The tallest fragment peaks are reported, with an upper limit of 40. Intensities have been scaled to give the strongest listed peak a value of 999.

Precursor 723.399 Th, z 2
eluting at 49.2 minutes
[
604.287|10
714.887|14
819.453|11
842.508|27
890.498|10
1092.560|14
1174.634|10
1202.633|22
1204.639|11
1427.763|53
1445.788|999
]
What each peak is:
precursor	1445.788
b8	842.508
b12	1202.633
precursor-17^2+	714.887
y6	604.287
Matches: {"RGSLTLTISGESPK": "low"}
Neutral mass: 1444.783 Da

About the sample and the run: Sample origin: Homo sapiens. Proteolysis was carried out with trypsin. The instrument was timsTOF Pro 2.